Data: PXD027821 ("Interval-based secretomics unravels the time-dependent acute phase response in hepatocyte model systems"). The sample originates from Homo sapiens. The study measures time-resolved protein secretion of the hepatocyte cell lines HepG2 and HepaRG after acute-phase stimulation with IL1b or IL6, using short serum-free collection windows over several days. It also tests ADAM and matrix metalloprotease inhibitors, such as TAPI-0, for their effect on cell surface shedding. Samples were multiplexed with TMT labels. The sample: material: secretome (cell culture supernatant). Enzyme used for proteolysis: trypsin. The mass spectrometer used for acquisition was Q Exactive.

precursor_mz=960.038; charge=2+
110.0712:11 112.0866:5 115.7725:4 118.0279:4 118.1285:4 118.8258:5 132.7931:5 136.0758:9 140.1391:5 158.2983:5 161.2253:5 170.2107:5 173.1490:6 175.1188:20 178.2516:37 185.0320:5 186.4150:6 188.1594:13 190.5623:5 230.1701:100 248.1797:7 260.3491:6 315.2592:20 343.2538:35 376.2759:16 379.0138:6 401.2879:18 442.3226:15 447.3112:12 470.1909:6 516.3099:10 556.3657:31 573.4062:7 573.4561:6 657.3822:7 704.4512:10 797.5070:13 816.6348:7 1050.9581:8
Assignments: [(376.28, "y1 +K[TMT6plex]"), (447.31, "y2 +A"), (704.45, "y5 +TGV"), (343.25, "b1 +[TMT6plex]-L"), (442.32, "b2 +V"), (556.37, "b3 +N"), (797.51, "b5 +LQ"), (315.26, "a1"), (230.17, "tag ion")]
Candidates:
1) [TMT6plex]-LVNLQC[Carbamidomethyl]EETGVAK[TMT6plex]	0.99
Modified residues: a TMT 6/10/11-plex tag on the N-terminus, carbamidomethylation on C6 and a TMT 6/10/11-plex tag on K13; Chemical formula: C77[13C]8H145N19[15N]2O26S; Intensity explained: 50%; Backbone bonds with an ion: 7 of 12; Source protein: Protocadherin Fat 1 (FAT1, Q14517); Protein positions: 669-681; Species: Homo sapiens; Precursor neutral mass: 1918.061 Da; Stretches of unproven order: L4-Q5, C6-E8, T9-V11